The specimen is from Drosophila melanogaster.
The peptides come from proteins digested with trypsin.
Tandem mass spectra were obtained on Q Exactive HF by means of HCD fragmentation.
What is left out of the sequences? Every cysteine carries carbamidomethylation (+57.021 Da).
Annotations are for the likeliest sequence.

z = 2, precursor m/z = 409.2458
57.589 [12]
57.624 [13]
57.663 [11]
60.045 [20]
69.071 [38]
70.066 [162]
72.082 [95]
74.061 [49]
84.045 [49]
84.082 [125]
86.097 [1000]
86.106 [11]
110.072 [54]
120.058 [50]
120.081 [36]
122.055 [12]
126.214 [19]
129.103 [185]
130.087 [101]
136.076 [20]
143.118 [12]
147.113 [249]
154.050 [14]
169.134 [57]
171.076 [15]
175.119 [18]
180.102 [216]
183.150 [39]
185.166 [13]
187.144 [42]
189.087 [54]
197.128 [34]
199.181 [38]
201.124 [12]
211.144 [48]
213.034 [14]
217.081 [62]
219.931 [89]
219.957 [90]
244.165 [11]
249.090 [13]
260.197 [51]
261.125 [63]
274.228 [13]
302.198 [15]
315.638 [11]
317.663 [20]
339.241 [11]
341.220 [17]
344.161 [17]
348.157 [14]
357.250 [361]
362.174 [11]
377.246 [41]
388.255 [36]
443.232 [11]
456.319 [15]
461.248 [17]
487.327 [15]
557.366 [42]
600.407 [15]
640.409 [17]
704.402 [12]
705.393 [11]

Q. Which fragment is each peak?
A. y1 +K = 147.113, y2 +L = 260.197, y3 +P = 357.250, y4 +V = 456.319, y5 +T = 557.366, y6 +M(ox) = 704.402, b2 +IM(ox) = 261.125, b3 +T = 362.174, b4 +V = 461.248, y1-H2O = 129.103, y1-NH3 = 130.087, y3-H2O = 339.241, b2-CH4SO = 197.128, b3-H2O = 344.161, b4-H2O = 443.232, parent-CH4SO++ = 377.246, internal PL-CO = 183.150, internal TV = 201.124, internal PL = 211.144, internal M(ox)T = 249.090, internal M(ox)TV = 348.157, immonium P = 70.066, immonium V = 72.082, immonium T = 74.061, immonium K-NH3 = 84.082, immonium L/I = 86.097

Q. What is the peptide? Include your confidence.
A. IM(ox)TVPLK (0.99)

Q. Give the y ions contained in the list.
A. y1, y2, y3, y4, y5 and y6.